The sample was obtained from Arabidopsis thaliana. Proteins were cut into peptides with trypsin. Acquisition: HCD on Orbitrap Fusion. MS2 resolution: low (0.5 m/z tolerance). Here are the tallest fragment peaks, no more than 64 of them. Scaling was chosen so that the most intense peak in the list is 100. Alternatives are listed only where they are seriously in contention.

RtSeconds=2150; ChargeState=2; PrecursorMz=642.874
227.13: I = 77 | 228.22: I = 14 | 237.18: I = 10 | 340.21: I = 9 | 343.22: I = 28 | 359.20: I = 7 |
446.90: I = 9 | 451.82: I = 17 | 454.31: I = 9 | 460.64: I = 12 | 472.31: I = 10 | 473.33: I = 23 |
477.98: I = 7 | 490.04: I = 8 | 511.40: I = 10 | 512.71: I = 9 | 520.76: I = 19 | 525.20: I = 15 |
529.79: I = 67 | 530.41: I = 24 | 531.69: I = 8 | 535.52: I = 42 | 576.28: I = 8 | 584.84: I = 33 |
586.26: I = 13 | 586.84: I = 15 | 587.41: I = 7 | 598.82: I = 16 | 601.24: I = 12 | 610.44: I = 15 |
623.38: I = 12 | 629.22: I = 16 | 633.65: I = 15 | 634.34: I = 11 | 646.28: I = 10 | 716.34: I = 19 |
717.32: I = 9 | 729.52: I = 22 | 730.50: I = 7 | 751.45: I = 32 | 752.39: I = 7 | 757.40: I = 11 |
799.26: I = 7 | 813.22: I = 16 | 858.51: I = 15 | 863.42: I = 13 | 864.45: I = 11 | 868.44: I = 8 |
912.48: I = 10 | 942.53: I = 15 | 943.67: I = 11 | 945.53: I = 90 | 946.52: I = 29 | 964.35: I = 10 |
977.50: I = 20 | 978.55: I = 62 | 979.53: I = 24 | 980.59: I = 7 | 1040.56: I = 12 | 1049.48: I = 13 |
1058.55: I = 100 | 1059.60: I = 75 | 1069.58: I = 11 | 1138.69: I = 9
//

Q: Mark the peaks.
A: 343.22 [y(3)], 472.31 [y(4)], 601.24 [y(5)], 729.52 [y(6)], 858.51 [y(7)], 945.53 [y(8)], 473.33 [y(8)^2], 1058.55 [y(9)], 529.79 [y(9)^2], 227.13 [b(2)], 340.21 [b(3)], 942.53 [b(8)], 1138.69 [b(10)], 1040.56 [y(9)-H2O], 730.50 [y(6) iso1], 943.67 [b(8) iso1], 946.52 [y(8) iso1], 1059.60 [y(9) iso1]

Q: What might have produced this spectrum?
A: {"LILSEKEEPVK": "high, 99%"}